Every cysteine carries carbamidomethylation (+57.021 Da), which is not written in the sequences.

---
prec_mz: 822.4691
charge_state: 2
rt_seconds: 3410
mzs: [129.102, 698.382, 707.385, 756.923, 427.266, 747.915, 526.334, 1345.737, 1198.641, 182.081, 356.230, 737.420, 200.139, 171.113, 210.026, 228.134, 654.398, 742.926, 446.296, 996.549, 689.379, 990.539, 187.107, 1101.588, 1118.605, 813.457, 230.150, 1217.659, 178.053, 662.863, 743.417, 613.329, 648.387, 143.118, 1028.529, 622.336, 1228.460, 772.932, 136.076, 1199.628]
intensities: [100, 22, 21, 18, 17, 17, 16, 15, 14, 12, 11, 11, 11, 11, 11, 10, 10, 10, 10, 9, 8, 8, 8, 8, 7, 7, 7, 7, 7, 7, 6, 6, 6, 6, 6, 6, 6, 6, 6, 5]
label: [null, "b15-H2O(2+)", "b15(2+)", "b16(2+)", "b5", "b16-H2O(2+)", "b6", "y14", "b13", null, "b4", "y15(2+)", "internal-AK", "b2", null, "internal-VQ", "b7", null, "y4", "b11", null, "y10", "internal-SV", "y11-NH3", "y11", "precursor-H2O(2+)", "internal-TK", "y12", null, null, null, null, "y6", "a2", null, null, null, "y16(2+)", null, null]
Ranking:
1. VAKGAVQGGLDTTKSVL: 99%
Modifications: none
Monoisotopic mass: 1642.9254 Da
Share of listed intensity explained: 60%
Cleavages seen: 11 of 16
Neutral mass: 1642.924 Da
Cleavage: one end was not made by the enzyme
Order not fixed by the main ion series: G8-D11, K14-S15

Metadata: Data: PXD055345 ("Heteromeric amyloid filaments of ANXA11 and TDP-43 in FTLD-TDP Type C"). Sample origin: Homo sapiens. The sample: material: prefrontal cortex, sarkosyl-insoluble filament extract; clinical group: FTLD-TDP type C; extract: sarkosyl-insoluble, chymotrypsin digest; fraction: 4. The proteins underwent chymotrypsin digestion. The spectra come from Q Exactive Plus, and fragmentation was by HCD.